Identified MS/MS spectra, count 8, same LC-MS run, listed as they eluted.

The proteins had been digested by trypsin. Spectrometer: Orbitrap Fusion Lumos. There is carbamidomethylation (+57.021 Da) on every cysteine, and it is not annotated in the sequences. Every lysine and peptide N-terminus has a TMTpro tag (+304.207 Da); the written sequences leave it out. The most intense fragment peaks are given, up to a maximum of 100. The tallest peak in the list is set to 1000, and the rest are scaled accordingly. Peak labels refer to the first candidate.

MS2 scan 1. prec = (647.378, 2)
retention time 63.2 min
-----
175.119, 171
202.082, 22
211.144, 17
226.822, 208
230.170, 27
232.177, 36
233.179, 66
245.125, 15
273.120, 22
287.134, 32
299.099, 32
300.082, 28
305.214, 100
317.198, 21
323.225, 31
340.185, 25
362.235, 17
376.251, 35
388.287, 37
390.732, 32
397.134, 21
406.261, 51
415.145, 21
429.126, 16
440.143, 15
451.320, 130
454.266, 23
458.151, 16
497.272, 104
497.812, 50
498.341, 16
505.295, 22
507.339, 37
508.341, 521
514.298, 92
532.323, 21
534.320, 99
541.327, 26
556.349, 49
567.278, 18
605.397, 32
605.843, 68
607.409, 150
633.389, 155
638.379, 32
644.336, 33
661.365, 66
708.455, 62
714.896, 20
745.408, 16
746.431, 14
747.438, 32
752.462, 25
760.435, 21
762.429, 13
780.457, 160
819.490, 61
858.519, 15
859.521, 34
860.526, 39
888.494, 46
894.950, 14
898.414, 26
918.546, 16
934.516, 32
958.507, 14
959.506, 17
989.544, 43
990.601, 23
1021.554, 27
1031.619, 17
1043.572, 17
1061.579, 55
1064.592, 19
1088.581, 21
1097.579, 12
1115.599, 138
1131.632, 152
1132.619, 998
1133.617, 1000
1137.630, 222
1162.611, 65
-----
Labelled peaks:
m/z 175.119: y(1)
m/z 514.298: y(4)
m/z 661.365: y(5)
m/z 760.435: y(6)
m/z 888.494: y(7)
m/z 406.261: b(1)
m/z 534.320: b(2)
m/z 633.389: b(3)
m/z 780.457: b(4)
m/z 990.601: b(6)
m/z 287.134: y(2)-NH3
m/z 497.272: y(4)-NH3
m/z 644.336: y(5)-NH3
m/z 605.397: a(3)
m/z 752.462: a(4)
m/z 305.214: cleaved tag
Candidate: TQVFPLER (firm)
Calculated monoisotopic mass: 1292.7413 Da
Share of listed intensity explained: 19%
Order taken from the database: P5-L6

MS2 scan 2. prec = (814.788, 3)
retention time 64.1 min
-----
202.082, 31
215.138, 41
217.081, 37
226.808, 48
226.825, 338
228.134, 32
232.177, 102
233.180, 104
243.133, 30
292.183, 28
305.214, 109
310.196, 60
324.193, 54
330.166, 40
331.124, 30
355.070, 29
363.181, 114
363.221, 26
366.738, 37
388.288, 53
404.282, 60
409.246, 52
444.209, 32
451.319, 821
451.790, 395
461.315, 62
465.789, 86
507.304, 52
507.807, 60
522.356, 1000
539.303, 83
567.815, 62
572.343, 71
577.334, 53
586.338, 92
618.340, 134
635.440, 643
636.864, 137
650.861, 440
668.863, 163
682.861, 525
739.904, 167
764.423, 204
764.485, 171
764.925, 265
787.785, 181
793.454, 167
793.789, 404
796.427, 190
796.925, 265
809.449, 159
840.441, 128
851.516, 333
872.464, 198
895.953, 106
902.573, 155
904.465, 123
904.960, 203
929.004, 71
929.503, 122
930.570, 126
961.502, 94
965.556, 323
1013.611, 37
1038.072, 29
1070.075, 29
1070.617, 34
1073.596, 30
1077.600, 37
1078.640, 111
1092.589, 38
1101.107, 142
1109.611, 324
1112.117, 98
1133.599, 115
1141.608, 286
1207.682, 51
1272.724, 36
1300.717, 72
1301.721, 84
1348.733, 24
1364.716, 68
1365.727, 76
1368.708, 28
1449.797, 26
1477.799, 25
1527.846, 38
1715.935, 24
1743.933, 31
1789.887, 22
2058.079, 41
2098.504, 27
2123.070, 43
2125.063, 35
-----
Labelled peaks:
m/z 451.319: y(1)
m/z 522.356: y(2)
m/z 635.440: y(3)
m/z 764.485: y(4)
m/z 851.516: y(5)
m/z 965.556: y(6)
m/z 1078.640: y(7)
m/z 1207.682: y(8)
m/z 461.315: b(1)
m/z 324.193: b(3) 2+
m/z 409.246: b(5) 2+
m/z 930.570: b(6)
m/z 465.789: b(6) 2+
m/z 1077.600: b(7)
m/z 539.303: b(7) 2+
m/z 567.815: b(8) 2+
m/z 618.340: b(9) 2+
m/z 1364.716: b(10)
m/z 682.861: b(10) 2+
m/z 1477.799: b(11)
m/z 796.427: b(12) 2+
m/z 904.465: b(14) 2+
m/z 1348.733: y(10)-NH3
m/z 1013.611: b(7)-CH4SO
m/z 1300.717: b(10)-CH4SO
m/z 1527.846: b(12)-CH4SO
m/z 895.953: b(14)-NH3 2+
m/z 902.573: a(6)
m/z 1449.797: a(11)
m/z 793.454: precursor-CH4SO 3+
m/z 202.082: int(NS)
m/z 215.138: int(EL-CO)
m/z 217.081: int(SE)
m/z 228.134: int(LN)
m/z 243.133: int(EL)
m/z 330.166: int(SEL)
m/z 331.124: int(NSE)
m/z 444.209: int(ELNS)
m/z 305.214: cleaved tag
m/z 793.789: precursor-CH4SO 3+ isotope
m/z 796.925: b(12) 2+ isotope
m/z 904.960: b(14) 2+ isotope
m/z 1301.721: b(10)-CH4SO isotope
m/z 1365.727: b(10) isotope
Candidate: RGELGIM[+15.9949]GTELNSELAK (firm)
Calculated monoisotopic mass: 2441.3445 Da
Share of listed intensity explained: 57%
Order taken from the database: G2-E3, L4-G5

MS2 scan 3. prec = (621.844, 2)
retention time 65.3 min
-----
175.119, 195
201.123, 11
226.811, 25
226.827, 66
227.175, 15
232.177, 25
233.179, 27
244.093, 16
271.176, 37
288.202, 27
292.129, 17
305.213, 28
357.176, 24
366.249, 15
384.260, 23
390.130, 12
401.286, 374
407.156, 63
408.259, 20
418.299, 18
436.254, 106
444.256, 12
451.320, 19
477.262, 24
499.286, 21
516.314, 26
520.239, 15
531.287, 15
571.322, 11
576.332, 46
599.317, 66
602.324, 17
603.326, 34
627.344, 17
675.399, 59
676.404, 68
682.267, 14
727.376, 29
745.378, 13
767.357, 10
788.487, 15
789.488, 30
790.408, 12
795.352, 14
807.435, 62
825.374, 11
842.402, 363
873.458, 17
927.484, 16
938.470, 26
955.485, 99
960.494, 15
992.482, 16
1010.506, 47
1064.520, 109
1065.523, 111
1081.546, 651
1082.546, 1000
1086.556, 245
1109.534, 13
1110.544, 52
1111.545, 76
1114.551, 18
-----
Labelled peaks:
m/z 175.119: y(1)
m/z 288.202: y(2)
m/z 401.286: y(3)
m/z 516.314: y(4)
m/z 807.435: y(6)
m/z 436.254: b(1)
m/z 599.317: b(2)
m/z 727.376: b(3)
m/z 842.402: b(4)
m/z 955.485: b(5)
m/z 271.176: y(2)-NH3
m/z 384.260: y(3)-NH3
m/z 499.286: y(4)-NH3
m/z 627.344: y(5)-NH3
m/z 790.408: y(6)-NH3
m/z 825.374: b(4)-NH3
m/z 408.259: a(1)
m/z 571.322: a(2)
m/z 357.176: int(QDL)
m/z 407.156: int(YQD)
m/z 520.239: int(YQDL)
m/z 305.213: cleaved tag
Candidate: MYQDLIR (firm)
Calculated monoisotopic mass: 1241.6763 Da
Share of listed intensity explained: 35%
Order taken from the database: none
Likely co-fragmented peptide: GDVVILSGNVASPATR, 3+, precursor 620.69. Ions: y(4) 444.256, b(2) 477.262, y(5) 531.287, b(3) 576.332, y(6) 602.324, b(4) 675.399, b(5) 788.487

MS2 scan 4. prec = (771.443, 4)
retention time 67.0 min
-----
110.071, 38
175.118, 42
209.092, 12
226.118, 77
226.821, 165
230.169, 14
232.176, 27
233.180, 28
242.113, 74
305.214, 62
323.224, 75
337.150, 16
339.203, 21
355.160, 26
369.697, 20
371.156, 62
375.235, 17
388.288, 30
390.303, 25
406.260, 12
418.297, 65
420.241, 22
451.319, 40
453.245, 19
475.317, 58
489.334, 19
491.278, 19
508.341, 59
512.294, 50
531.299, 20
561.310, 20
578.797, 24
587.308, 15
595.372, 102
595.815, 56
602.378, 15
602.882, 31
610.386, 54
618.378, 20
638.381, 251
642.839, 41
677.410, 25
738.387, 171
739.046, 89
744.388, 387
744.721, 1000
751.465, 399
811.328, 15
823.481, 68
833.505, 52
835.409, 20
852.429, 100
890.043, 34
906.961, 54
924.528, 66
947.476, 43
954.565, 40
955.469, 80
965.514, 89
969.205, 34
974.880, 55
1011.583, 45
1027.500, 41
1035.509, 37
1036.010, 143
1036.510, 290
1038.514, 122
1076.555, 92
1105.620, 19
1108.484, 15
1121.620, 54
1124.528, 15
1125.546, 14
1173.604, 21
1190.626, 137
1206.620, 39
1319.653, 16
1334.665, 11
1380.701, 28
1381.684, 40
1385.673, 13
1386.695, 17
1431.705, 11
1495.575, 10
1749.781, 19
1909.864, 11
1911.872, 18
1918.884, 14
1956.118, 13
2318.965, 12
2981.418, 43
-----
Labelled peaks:
m/z 451.319: y(1)
m/z 508.341: y(2)
m/z 595.372: y(3)
m/z 823.481: y(5)
m/z 924.528: y(6)
m/z 531.299: y(7) 2+
m/z 406.260: b(1)
m/z 677.410: b(4)
m/z 833.505: b(10) 2+
m/z 890.043: b(11) 2+
m/z 954.565: b(12) 2+
m/z 1011.583: b(13) 2+
m/z 1121.620: b(15)-H2O 2+
m/z 110.071: immonium H
m/z 305.214: cleaved tag
Candidate: TGTLTQDKIVLENHTDISGK (good)
Calculated monoisotopic mass: 3081.7492 Da
Share of listed intensity explained: 12%
Order taken from the database: G2-L4, T5-V10, D16-I17

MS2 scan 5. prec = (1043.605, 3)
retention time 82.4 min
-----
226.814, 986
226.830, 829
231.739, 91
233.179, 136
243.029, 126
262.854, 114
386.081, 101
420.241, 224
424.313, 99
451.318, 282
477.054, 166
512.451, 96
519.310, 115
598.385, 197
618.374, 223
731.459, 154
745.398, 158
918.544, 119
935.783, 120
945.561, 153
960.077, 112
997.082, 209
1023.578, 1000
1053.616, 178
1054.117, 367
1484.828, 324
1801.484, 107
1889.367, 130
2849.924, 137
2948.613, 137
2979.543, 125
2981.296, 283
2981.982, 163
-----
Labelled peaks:
m/z 451.318: y(1)
m/z 598.385: y(2)
m/z 1023.578: y(6)
m/z 420.241: b(1)
m/z 519.310: b(2)
m/z 618.374: b(3)
m/z 731.459: b(4)
m/z 945.561: b(6)
m/z 997.082: b(14) 2+
m/z 1053.616: b(15) 2+
m/z 1054.117: b(15) 2+ isotope
Candidate: DVVLVDAGLKSESAIPAEQFK (good)
Calculated monoisotopic mass: 3127.7951 Da
Share of listed intensity explained: 40%
Order taken from the database: V5-D6, A7-A14, P16-Q19

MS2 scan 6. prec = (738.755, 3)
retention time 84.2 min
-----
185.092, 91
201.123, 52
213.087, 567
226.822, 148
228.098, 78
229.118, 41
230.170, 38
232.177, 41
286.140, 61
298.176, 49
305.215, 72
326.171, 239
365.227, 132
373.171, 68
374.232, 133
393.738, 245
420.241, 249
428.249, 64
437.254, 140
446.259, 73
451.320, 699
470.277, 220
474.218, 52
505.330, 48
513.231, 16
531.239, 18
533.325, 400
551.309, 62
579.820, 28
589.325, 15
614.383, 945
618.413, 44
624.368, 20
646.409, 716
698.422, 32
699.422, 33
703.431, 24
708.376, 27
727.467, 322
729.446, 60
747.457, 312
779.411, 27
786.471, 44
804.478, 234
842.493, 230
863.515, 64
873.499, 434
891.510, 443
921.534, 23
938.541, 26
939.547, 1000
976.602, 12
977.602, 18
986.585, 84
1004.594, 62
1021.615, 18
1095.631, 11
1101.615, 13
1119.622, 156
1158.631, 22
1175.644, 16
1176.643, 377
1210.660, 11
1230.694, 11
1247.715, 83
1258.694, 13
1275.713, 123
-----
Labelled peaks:
m/z 451.320: y(1)
m/z 614.383: y(2)
m/z 727.467: y(3)
m/z 842.493: y(4)
m/z 939.547: y(5)
m/z 470.277: y(5) 2+
m/z 1095.631: y(7)
m/z 1210.660: y(8)
m/z 420.241: b(1)
m/z 533.325: b(2)
m/z 646.409: b(3)
m/z 747.457: b(4)
m/z 804.478: b(5)
m/z 891.510: b(6)
m/z 1004.594: b(7)
m/z 1119.622: b(8)
m/z 1176.643: b(9)
m/z 1275.713: b(10)
m/z 921.534: y(5)-H2O
m/z 729.446: b(4)-H2O
m/z 786.471: b(5)-H2O
m/z 873.499: b(6)-H2O
m/z 986.585: b(7)-H2O
m/z 1101.615: b(8)-H2O
m/z 1158.631: b(9)-H2O
m/z 505.330: a(2)
m/z 618.413: a(3)
m/z 863.515: a(6)
m/z 976.602: a(7)
m/z 1247.715: a(10)
m/z 185.092: int(PD-CO)
m/z 201.123: int(SI)
m/z 213.087: int(PD)
m/z 229.118: int(ID)
m/z 286.140: int(IDG)
m/z 326.171: int(PDI)
m/z 373.171: int(GSID)
m/z 305.215: cleaved tag
Candidate: DILTGSIDGVPDIYK (firm)
Calculated monoisotopic mass: 2213.2440 Da
Share of listed intensity explained: 84%
Order taken from the database: none

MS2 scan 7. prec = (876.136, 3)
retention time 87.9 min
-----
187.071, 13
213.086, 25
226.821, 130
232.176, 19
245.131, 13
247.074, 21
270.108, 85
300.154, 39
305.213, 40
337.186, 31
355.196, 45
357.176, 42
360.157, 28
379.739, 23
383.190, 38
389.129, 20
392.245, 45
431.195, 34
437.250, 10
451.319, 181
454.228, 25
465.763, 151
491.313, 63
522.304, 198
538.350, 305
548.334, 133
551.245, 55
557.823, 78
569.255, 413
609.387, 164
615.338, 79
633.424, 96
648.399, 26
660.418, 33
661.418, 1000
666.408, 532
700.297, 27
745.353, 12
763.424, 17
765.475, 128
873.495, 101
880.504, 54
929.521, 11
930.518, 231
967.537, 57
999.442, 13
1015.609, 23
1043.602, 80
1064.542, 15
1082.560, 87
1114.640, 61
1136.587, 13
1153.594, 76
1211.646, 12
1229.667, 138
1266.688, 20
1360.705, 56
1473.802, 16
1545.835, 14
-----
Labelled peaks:
m/z 451.319: y(1)
m/z 538.350: y(2)
m/z 609.387: y(3)
m/z 666.408: y(4)
m/z 765.475: y(5)
m/z 880.504: y(6)
m/z 967.537: y(7)
m/z 1082.560: y(8)
m/z 1153.594: y(9)
m/z 1266.688: y(10)
m/z 392.245: b(1)
m/z 491.313: b(2)
m/z 548.334: b(3)
m/z 661.418: b(4)
m/z 873.495: b(6)
m/z 930.518: b(7)
m/z 1043.602: b(8)
m/z 1114.640: b(9)
m/z 1229.667: b(10)
m/z 1360.705: b(11)
m/z 1473.802: b(12)
m/z 648.399: y(4)-H2O
m/z 1064.542: y(8)-H2O
m/z 1211.646: b(10)-H2O
m/z 633.424: a(4)
m/z 1015.609: a(8)
m/z 187.071: int(AD)
m/z 213.086: int(PD)
m/z 245.131: int(ML)
m/z 247.074: int(DM)
m/z 270.108: int(PDG)
m/z 300.154: int(LAD)
m/z 357.176: int(DGLA)
m/z 360.157: int(DML)
m/z 383.190: int(GLPD)
m/z 389.129: int(ADSD)
m/z 431.195: int(LADM)
m/z 454.228: int(PDGLA)
m/z 569.255: int(PDGLAD)
m/z 305.213: cleaved tag
Candidate: SVGLPDGLADMLADSDVGASK (firm)
Calculated monoisotopic mass: 2625.3817 Da
Share of listed intensity explained: 83%
Order taken from the database: P5-D6

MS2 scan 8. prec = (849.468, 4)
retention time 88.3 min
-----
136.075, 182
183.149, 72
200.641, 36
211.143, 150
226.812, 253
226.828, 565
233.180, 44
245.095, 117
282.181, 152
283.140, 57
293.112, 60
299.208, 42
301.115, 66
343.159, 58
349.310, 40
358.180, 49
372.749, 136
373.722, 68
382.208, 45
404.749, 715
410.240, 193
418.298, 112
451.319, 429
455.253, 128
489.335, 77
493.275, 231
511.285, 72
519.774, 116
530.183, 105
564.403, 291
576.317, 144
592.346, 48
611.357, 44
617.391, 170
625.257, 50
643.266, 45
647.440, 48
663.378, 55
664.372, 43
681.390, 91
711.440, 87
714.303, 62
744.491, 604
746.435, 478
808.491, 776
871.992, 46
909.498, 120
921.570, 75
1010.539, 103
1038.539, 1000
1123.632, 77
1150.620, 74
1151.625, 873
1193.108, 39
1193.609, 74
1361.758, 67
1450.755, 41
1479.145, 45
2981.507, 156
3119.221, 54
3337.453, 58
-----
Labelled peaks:
m/z 451.319: y(1)
m/z 564.403: y(2)
m/z 711.440: y(3)
m/z 808.491: y(4)
m/z 404.749: y(4) 2+
m/z 921.570: y(5)
m/z 1450.755: y(11)
m/z 418.298: b(1)
m/z 489.335: b(2)
m/z 617.391: b(3)
m/z 746.435: b(4)
m/z 909.498: b(5)
m/z 1038.539: b(6)
m/z 1151.625: b(7)
m/z 1361.758: b(9)
m/z 647.440: y(3)-CH4SO
m/z 744.491: y(4)-CH4SO
m/z 372.749: y(4)-CH4SO 2+
m/z 1010.539: a(6)
m/z 1123.632: a(7)
m/z 183.149: int(IP-CO)
m/z 211.143: int(IP)
m/z 245.095: int(PM[+15.9949])
m/z 282.181: int(PLA)
m/z 293.112: int(EY)
m/z 301.115: int(AND)
m/z 343.159: int(NDL)
m/z 358.180: int(LPM[+15.9949])
m/z 410.240: int(PLAQ)
m/z 511.285: int(PLAQT)
m/z 136.075: immonium Y
Candidate: LAQEYEIPLAQTVAIGDGANDLPM[+15.9949]IK (firm)
Calculated monoisotopic mass: 3393.8351 Da
Share of listed intensity explained: 72%
Order taken from the database: P8-L9, A10-I15, G16-D21